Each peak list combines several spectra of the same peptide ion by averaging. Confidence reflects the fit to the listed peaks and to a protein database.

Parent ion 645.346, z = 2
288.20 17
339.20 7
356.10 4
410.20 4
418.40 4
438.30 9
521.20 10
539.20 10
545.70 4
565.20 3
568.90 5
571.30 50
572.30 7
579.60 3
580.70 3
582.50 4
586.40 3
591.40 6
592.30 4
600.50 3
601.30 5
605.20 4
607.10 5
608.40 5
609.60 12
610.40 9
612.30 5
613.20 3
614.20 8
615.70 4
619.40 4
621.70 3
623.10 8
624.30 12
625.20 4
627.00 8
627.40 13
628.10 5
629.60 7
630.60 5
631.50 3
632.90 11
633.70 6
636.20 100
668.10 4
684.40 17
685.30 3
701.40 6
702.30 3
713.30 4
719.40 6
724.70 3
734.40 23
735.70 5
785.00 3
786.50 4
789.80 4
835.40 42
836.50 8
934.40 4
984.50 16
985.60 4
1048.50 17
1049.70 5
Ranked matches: {"QINVTYPADLR": 0.99}
PTMs: none; Molecular formula: C57H92N16O18; Intensity explained: 56%; Cleavages seen: 6 of 10; Protein match: Probable D-xylose 1-dehydrogenase (NADP(+)) (dhd1, Q9UT60); Protein's organism: Schizosaccharomyces pombe
Fragment matches:
288.20 y2
571.30 y5
734.40 y6
835.40 y7
934.40 y8
1048.50 y9
356.10 b3
719.40 b6
339.20 b3-NH3
438.30 b4-NH3
539.20 b5-NH3
701.40 b6-H2O
984.50 b9-H2O
636.20 precursor-H2O^2
572.30 y5+i
836.50 y7+i
1049.70 y9+i

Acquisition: The sample was taken from Schizosaccharomyces pombe. The experiment used CID for fragmentation. Fragment m/z values are accurate only to about 0.5.